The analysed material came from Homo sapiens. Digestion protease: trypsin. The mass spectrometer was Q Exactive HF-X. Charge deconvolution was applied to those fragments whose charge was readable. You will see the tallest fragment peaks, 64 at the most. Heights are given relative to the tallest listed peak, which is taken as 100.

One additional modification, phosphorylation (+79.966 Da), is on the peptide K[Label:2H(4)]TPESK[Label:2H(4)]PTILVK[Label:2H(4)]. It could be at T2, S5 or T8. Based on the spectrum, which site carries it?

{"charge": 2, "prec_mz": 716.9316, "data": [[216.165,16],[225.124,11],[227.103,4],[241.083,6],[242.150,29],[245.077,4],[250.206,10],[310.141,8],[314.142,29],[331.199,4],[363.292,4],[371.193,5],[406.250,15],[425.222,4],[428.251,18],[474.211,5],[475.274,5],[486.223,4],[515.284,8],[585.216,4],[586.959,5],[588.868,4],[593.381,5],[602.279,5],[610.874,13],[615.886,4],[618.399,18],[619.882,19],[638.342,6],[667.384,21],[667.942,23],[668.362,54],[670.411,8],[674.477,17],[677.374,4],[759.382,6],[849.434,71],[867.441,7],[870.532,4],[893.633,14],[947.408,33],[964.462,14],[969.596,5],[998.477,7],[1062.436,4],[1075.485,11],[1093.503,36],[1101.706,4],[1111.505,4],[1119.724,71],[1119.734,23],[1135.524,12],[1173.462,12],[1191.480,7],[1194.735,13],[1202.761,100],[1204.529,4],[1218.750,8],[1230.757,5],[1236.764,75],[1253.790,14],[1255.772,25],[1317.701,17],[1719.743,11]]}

site: T2 | peptide: K[Label:2H(4)]T[Phospho]PESK[Label:2H(4)]PTILVK[Label:2H(4)]. The ion evidence from b2 at 314.142, y8 at 893.633 and y10 at 1119.724 matches a modified T2 and not a modification on S5. With the modification on T2 there is a fit to b2 at 314.142, y6 at 674.477 and y10 at 1119.724; with it on T8 there is not.

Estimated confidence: very strong, 99%
Interpreted peaks: 216.17 -> b2-98, 250.21 -> y2, 314.14 -> b2, 363.29 -> y3, 371.19 -> b6-18^2, 667.94 -> prec-98^2, 674.48 -> y6, 759.38 -> b6, 893.63 -> y8, 1101.71 -> y10-18, 1119.72 -> y10, 1202.76 -> y11-98